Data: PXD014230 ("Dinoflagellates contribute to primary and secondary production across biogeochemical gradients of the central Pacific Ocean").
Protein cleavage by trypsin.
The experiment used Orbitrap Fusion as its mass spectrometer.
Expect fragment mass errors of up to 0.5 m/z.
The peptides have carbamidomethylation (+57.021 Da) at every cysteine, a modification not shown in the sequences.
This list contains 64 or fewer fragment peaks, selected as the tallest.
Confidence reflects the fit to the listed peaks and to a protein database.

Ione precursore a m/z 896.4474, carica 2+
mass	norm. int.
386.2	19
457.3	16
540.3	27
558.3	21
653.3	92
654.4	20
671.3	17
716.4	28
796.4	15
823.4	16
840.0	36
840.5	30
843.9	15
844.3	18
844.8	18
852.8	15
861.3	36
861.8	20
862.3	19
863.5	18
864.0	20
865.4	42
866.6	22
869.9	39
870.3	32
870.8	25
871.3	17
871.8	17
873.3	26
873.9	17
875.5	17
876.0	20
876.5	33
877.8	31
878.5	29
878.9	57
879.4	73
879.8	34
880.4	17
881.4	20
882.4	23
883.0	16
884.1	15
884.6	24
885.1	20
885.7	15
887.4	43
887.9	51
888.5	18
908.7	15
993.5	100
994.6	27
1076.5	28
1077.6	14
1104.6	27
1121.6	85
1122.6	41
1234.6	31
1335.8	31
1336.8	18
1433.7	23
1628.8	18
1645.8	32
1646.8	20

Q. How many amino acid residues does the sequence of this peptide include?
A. Residue count: 16.

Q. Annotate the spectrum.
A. 716.4: y(6), 879.4: y(7), 993.5: y(8), 1121.6: y(9), 1234.6: y(10), 1335.8: y(11), 796.4: y(14)++, 840.0: y(15)++, 386.2: b(4), 457.3: b(5), 558.3: b(6), 671.3: b(7), 1076.5: b(10), 1433.7: b(13), 1645.8: b(15), 1104.6: y(9)-NH3, 540.3: b(6)-H2O, 653.3: b(7)-H2O, 1628.8: b(15)-NH3, 887.9: p-H2O++, 994.6: y(8) iso1, 1077.6: b(10) iso1, 1122.6: y(9) iso1, 1336.8: y(11) iso1, 1646.8: b(15) iso1

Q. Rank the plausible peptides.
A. [Acetyl]-ASQGATLQNYNNELVK - very strong, 99%

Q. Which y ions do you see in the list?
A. y6, y7, y8, y9, y10, y11, y14 and y15.

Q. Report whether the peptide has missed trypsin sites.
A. None present.